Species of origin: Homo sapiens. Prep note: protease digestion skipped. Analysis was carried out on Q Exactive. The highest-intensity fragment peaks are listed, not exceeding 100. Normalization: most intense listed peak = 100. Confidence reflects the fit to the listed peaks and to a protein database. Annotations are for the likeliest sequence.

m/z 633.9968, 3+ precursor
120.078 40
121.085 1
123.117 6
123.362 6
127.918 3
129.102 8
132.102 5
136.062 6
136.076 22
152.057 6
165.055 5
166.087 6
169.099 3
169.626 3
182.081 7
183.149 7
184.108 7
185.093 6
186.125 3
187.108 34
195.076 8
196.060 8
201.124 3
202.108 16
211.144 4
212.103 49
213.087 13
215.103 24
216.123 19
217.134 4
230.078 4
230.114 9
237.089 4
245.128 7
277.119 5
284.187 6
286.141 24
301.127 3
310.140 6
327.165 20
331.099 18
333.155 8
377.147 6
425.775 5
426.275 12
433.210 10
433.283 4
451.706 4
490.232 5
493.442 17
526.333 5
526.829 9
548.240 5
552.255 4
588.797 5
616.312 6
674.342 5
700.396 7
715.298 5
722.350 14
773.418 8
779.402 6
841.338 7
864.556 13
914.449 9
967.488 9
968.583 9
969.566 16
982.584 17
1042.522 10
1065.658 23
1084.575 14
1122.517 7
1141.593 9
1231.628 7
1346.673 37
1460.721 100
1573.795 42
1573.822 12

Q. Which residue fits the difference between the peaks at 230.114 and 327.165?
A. Delta = 97.051; match: proline (P) (residue mass 97.053).

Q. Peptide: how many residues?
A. Its length is 17 residues.

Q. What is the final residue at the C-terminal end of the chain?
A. Proline (P).

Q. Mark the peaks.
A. 1460.721 = b13, 212.103 = y2-H2O, 1573.795 = b14, 120.078 = F immonium, 1346.673 = b12, 187.108 = a2, 215.103 = b2, 286.141 = b3, 327.165 = y3, 1084.575 = b10, 722.350 = b13-NH3++, 213.087 = y2-NH3, 433.210 = b4, 230.114 = y2, 967.488 = b9-H2O, 183.149 = internal LP-CO, 1231.628 = b11, 377.147 = internal FDN, 310.140 = y3-NH3, 490.232 = internal FDNL, 230.078 = internal DN, 211.144 = internal LP, 201.124 = internal TV

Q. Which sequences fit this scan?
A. DVAFVKHSTVFDNLPNP
Probability correct: 0.99

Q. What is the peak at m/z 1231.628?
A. m/z 1231.628 is b11: the first 11 residues (DVAFVKHSTVF), charge 1+.